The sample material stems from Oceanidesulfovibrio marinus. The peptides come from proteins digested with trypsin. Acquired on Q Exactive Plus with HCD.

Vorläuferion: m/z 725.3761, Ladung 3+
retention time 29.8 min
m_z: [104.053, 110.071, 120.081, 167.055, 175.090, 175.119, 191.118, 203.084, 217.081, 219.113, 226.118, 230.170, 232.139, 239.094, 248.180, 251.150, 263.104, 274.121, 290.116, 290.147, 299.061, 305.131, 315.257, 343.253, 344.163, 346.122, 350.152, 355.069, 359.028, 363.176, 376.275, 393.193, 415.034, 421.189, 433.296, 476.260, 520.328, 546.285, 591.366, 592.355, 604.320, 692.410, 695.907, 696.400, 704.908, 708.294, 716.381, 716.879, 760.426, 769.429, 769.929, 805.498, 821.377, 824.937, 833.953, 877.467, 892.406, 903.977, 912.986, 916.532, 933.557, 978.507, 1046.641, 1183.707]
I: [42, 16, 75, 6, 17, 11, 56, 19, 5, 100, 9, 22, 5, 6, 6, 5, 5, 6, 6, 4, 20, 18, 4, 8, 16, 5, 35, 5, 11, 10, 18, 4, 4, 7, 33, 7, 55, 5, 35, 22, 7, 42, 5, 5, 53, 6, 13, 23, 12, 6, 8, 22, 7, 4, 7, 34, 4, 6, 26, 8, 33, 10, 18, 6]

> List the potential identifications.
FAMASEEPQHIQLTASGK[TMT6plex] (near certain)

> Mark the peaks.
104.053 is imm. M; 110.071 is imm. H; 120.081 is imm. F; 175.090 is AM-CO internal; 191.118 is a2; 203.084 is AM internal; 217.081 is SE internal; 219.113 is b2; 226.118 is PQ internal; 230.170 is intact tag; 251.150 is HI internal; 274.121 is AMA internal; 290.116 is MAS internal; 346.122 is SEE internal; 350.152 is b3; 363.176 is PQH internal; 376.275 is y1; 393.193 is a4; 421.189 is b4; 433.296 is y2; 476.260 is PQHI internal; 520.328 is y3; 591.366 is y4; 592.355 is y9++; 604.320 is PQHIQ internal; 692.410 is y5; 695.907 is y11-H2O++; 696.400 is y11-NH3++; 704.908 is y11++; 760.426 is y12-H2O++; 769.429 is y12++; 769.929 is y12++ 13C; 805.498 is y6; 833.953 is y13++; 877.467 is y14++; 903.977 is y15-H2O++; 912.986 is y15++; 916.532 is y7-NH3; 933.557 is y7; 978.507 is y16++; 1046.641 is y8; 1183.707 is y9

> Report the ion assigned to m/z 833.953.
The identity of the m/z 833.953 peak is y13++: the last 13 residues (EEPQHIQLTASGK), charge 2+.

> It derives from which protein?
DNA-directed RNA polymerase subunit alpha (rpoA, A0A6P1ZEJ3), residues 101 to 118.

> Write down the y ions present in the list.
y1, y2, y3, y4, y5, y6, y7, y8, y9, y11, y12, y13, y14, y15 and y16.

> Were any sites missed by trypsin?
No site was missed.